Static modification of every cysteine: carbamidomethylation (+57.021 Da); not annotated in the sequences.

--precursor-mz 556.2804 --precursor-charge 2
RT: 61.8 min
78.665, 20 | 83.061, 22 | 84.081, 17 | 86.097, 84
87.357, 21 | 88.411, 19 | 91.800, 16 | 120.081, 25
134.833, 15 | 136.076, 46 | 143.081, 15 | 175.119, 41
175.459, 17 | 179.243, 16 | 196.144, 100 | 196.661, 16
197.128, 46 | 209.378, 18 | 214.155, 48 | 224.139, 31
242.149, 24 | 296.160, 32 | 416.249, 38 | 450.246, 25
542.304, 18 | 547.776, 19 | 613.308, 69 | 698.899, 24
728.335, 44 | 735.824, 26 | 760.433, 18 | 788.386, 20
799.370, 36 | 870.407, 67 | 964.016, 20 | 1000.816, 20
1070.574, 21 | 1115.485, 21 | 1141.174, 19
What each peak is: y1 +R = 175.12 | y3 +FQ = 450.25 | y4 +Y = 613.31 | y5 +D = 728.34 | y6 +A = 799.37 | y7 +A = 870.41 | b2 +QL = 242.15 | b2-H2O = 224.14 | b3-NH3 = 296.16 | a2 = 214.16 | int AA = 143.08 | immonium L/I = 86.10 | immonium F = 120.08 | immonium Y = 136.08
Assignment: QLAADYFQR
How sure: 99%
Close rivals: none
Modifications: none; Elemental formula: C50H74N14O15; Theoretical neutral mass: 1110.5458 Da; Backbone bonds with an ion: 6 of 8; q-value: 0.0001; Neutral mass: 1110.546 Da; Order not shown by the fragments: Q1-L2, F7-Q8

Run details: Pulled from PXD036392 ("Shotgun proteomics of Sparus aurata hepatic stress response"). Organism of origin: Sparus aurata. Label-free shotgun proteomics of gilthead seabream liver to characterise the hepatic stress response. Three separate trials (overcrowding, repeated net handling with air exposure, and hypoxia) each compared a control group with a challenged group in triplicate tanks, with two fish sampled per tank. Protease: trypsin. Acquisition instrument: Q Exactive.